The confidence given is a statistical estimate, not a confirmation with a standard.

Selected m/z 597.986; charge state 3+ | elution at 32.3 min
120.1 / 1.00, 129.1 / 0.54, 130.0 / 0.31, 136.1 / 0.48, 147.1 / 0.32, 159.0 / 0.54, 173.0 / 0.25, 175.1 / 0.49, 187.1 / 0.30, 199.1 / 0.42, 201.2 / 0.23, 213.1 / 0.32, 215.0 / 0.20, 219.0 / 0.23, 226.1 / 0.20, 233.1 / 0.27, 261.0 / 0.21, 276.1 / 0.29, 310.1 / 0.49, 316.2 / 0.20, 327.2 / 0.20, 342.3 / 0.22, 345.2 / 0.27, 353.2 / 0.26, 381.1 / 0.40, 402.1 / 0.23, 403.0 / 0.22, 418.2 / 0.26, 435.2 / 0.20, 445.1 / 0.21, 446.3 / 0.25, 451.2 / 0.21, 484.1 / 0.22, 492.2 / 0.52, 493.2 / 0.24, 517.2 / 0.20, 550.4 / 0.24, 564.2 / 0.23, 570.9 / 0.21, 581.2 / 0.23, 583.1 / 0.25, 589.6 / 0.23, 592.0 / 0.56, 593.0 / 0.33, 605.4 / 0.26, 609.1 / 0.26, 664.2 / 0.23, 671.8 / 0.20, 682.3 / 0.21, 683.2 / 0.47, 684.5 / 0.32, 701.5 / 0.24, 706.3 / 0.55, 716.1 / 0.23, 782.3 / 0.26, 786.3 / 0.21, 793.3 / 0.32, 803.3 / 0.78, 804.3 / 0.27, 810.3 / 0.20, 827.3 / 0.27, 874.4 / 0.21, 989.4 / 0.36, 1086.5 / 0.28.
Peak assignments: {"120.1": "F immonium", "136.1": "Y immonium", "175.1": "y1", "276.1": "b2", "418.2": "y3-NH3 or a4", "435.2": "y3", "446.3": "b4", "492.2": "y4", "581.2": "a5", "592.0": "p-H2O^3+", "605.4": "y5", "609.1": "b5", "706.3": "y6", "786.3": "b7-NH3 or y7-NH3", "803.3": "b7", "804.3": "b7 M+1", "874.4": "y8", "989.4": "b9 or y9", "1086.5": "y10 or b10"}
Best hit: FQGLYPPDAPTLGFIR
ID confidence: very strong
Modifications: none
Elemental formula: C86H126N20O22
Monoisotopic mass: 1790.9356 Da
Intensity explained: 38%
Cleavages seen: 10 of 15
From protein: DNA repair protein complementing XP-C cells homolog (Xpc, Q24595)
Location: 1086-1101
Species: Drosophila melanogaster

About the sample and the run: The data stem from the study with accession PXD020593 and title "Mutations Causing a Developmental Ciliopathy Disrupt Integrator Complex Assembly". Species in the dataset: Drosophila melanogaster and Homo sapiens. Recorded for this sample: strain: S2. The peptides result from digestion with trypsin. Acquisition instrument: Orbitrap Fusion. Fragment tolerance: 0.5 m/z.